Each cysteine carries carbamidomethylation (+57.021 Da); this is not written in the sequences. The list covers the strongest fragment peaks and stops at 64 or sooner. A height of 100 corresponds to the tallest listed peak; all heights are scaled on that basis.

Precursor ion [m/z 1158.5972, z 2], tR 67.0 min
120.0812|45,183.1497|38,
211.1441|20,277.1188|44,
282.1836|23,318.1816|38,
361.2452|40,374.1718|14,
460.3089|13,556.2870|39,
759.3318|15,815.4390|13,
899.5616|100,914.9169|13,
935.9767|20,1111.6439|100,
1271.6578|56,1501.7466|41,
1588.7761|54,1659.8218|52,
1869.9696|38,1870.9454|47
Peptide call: GLFEPIASTECPDPATAVVTLK
Estimated confidence: highly likely
Mods: only the fixed ones | Molecular formula: C103H166N24O34S | Theoretical neutral mass: 2315.1719 Da | Mass error: +3.4 ppm | Intensity explained: 85% | Bond coverage: 10 of 21 | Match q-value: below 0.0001 | From protein: ABC transporter, periplasmic substrate-binding protein (BruAb2_0952, Q576V0) | Position in protein: 125-146 | Residues whose order the peaks leave open: G1-F3, P5-I6, T9-E10, P12-D13, P14-V18, T20-K22
Identified fragments: 1111.6439: y11, 899.5616: y9, 1271.6578: y12, 1588.7761: y15, 1659.8218: y16, 120.0812: imm F, 277.1188: int(FE), 1501.7466: y14, 361.2452: y3, 318.1816: b3, 183.1497: int(PI-CO), 1869.9696: y18, 282.1836: int(PIA), 211.1441: int(PI), 374.1718: int(FEP), 815.4390: b8, 460.3089: y4

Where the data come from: The sample derives from Brucella abortus. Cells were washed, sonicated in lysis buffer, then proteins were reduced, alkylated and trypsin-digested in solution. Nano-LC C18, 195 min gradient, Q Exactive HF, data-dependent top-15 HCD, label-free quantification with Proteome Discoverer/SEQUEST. Sample conditions: strain: 104-M; material: cells. Digestion: trypsin.